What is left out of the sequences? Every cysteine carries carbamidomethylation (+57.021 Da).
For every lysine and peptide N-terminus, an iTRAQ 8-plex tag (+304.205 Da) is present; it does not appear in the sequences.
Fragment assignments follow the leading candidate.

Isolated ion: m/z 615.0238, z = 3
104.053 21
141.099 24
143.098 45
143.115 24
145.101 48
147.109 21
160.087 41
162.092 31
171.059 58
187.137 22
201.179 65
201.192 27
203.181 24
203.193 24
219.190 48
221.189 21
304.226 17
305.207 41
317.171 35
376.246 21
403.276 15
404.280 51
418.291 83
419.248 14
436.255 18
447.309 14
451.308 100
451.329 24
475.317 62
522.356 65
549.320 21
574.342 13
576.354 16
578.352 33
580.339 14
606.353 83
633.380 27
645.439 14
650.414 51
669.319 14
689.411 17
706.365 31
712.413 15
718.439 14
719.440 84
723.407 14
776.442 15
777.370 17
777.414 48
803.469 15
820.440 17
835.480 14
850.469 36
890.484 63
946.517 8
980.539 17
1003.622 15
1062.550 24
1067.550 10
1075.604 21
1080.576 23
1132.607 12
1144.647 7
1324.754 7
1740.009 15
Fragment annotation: 522.356 -> y2, 650.414 -> y3, 418.291 -> b1, 475.317 -> b2, 606.353 -> b3, 719.440 -> b4, 850.469 -> b5, 1080.576 -> b7, 633.380 -> y3-NH3, 1062.550 -> b7-H2O, 104.053 -> imm M
Suggested sequence: LGMLMETIQAK
Conf.: 99%
Mods: only the fixed ones | Mass error: -3.9 ppm | Intensity explained: 29% | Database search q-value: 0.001 | Protein: TBC1 domain family member 2B (Tbc1d2b, Q3U0J8) | Protein positions: 442-452 | Taxon: Mus musculus

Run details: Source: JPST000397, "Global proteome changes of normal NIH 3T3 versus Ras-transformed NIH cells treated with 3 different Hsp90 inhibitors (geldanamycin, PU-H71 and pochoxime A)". The material is from Mus musculus. Conditions of this sample: material: cultured fibroblast cells; time: 24 h treatment; medium: DMEM with 10% fetal bovine serum; mixed in run: normal NIH-3T3 and Ras-transformed NIH-3T3 cells treated with vehicle (DMSO), geldanamycin, PU-H71 or pochoxime A. The digest was prepared with trypsin. Spectra were acquired on TripleTOF 5600.